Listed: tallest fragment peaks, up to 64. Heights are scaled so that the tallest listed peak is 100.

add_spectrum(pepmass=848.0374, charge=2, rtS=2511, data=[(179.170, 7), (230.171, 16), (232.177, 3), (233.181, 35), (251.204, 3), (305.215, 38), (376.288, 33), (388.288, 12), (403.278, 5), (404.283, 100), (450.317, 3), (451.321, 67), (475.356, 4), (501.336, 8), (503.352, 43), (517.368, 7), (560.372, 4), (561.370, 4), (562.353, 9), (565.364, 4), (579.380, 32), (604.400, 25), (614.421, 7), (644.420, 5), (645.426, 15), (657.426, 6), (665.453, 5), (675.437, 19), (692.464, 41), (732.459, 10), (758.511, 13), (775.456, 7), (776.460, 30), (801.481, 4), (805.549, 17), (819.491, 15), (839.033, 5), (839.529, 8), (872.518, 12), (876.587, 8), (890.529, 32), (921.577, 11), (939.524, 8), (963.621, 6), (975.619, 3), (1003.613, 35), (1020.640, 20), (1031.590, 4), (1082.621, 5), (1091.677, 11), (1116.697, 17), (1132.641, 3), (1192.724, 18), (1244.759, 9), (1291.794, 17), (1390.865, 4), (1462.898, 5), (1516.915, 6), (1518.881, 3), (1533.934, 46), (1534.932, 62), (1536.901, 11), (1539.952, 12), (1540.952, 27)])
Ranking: {"(+304.21)-VVTAGSAILQK(+304.21)": "99%"}
Modifications: a TMTpro tag on the N-terminus and a TMTpro tag on K11 | Explained intensity: 63% | Species: Homo sapiens | Order not fixed by the main ion series: none
Peak annotations:
- 451.32: y1
- 579.38: y2
- 692.46: y3
- 805.55: y4
- 876.59: y5
- 963.62: y6
- 1020.64: y7
- 1091.68: y8
- 1192.72: y9
- 1291.79: y10
- 404.28: b1
- 503.35: b2
- 604.40: b3
- 675.44: b4
- 732.46: b5
- 819.49: b6
- 890.53: b7
- 1003.61: b8
- 1116.70: b9
- 1244.76: b10
- 561.37: y2-H2O
- 562.35: y2-NH3
- 657.43: b4-H2O
- 801.48: b6-H2O
- 872.52: b7-H2O
- 376.29: a1
- 475.36: a2
- 975.62: a8
- 839.03: parent-H2O^2+
- 839.53: parent-NH3^2+
- 305.22: whole tag
Apparently also in the isolation window: (+304.21)-VLQLYPNNK(+304.21), charge 2, m/z 849.02; its peaks: b2 517.37, y2 565.36, b3 645.43, b4 758.51, y4 776.46, b5 921.58, y5 939.52

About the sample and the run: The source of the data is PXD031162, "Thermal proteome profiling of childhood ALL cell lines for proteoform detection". The sample is from Homo sapiens. Conditions of this sample: material: cells; health: childhood B cell precursor acute lymphoblastic leukemia; extract: soluble protein after heat treatment; fraction: 56. The digesting enzyme was trypsin. Spectra were acquired by HCD fragmentation; the instrument was Q Exactive HF.